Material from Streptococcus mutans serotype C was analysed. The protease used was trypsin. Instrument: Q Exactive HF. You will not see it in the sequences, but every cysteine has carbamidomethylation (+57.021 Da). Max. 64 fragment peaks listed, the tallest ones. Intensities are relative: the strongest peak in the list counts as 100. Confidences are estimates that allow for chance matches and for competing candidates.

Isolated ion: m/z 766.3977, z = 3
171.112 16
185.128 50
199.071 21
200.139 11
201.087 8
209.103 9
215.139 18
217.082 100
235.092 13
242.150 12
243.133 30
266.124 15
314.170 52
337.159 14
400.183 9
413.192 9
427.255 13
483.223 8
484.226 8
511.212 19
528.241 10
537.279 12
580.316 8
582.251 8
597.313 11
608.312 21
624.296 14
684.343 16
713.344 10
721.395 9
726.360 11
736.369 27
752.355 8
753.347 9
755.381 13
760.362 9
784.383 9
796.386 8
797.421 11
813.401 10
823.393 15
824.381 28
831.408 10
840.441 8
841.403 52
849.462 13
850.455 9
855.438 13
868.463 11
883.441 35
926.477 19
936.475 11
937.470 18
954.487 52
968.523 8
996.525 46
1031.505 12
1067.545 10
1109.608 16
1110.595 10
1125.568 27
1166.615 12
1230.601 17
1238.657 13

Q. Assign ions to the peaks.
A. int LG 171.112 | b(2) 185.128 | int AE 201.087 | int AH 209.103 | int EL-CO 215.139 | y(2)-H2O 217.082 | y(2) 235.092 | int AGI 242.150 | int EL 243.133 | int HQ 266.124 | b(3) 314.170 | int AHQ 337.159 | int LGND 400.183 | int HQF 413.192 | b(4) 427.255 | int AHQF 484.226 | b(7) 713.344 | y(6) 760.362 | b(8) 784.383 | b(9)-H2O 823.393 | b(9)-NH3 824.381 | b(9) 841.403 | y(8)-H2O 926.477 | b(10)-H2O 936.475 | b(10)-NH3 937.470 | b(10) 954.487 | y(9) 1031.505 | y(12) 1230.601

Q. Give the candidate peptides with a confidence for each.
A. {"IAELGNDAGIIGAASLAHQFLES": 0.99}

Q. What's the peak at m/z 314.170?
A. At m/z 314.170: b(3), corresponding to the first 3 residues (IAE), charge 1+.

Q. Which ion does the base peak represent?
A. m/z 217.082: y(2)-H2O, the last 2 residues (ES), charge 1+ after loss of water.